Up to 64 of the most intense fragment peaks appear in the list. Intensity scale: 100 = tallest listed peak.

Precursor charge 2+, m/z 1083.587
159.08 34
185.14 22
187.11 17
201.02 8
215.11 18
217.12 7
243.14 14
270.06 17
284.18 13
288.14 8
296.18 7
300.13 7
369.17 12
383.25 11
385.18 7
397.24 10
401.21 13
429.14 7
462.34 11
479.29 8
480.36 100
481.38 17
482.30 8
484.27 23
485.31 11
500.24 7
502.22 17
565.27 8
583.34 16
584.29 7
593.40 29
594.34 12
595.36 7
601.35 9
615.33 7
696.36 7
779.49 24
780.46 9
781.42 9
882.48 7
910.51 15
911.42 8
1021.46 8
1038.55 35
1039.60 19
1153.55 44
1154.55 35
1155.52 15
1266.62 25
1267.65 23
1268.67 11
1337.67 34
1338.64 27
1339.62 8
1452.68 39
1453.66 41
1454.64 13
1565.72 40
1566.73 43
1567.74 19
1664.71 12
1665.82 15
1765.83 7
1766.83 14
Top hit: TLWTVLDAIDQMWLPVVR[+10.0083] (very high)
Modifications: a heavy SILAC label on R18
Elemental formula: C95[13C]6H158N20[15N]4O26S
Theoretical neutral mass: 2165.1583 Da
Matched intensity: 76%
Cleavages seen: 16 of 17
Measured neutral mass: 2165.159 Da
Stretches of unproven order: T1-L2
Ion assignments: imm W at 159.08; y1 at 185.14; a2 at 187.11; b2 at 215.11; y2 at 284.18; y3 at 383.25; b3 at 401.21; y4-H2O at 462.34; y4 at 480.36; y4 isotope at 481.38; b4-H2O at 484.27; b4 at 502.22; b5-H2O at 583.34; y5 at 593.40; y5 isotope at 594.34; b5 at 601.35; b6-H2O at 696.36; y6 at 779.49; y6 isotope at 780.46; b8-H2O at 882.48; y7 at 910.51; y7 isotope at 911.42; y8-NH3 at 1021.46; y8 at 1038.55; y8 isotope at 1039.60; y9 at 1153.55; y9 isotope at 1154.55; y10 at 1266.62; y10 isotope at 1267.65; y11 at 1337.67; y11 isotope at 1338.64; y12 at 1452.68; y12 isotope at 1453.66; y13 at 1565.72; y13 isotope at 1566.73; b15-NH3 at 1766.83

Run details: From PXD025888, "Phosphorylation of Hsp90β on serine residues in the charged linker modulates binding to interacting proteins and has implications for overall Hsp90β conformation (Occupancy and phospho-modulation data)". Derived from Homo sapiens. Acquisition was done on Orbitrap Fusion. Fragment tolerance: 0.5 m/z.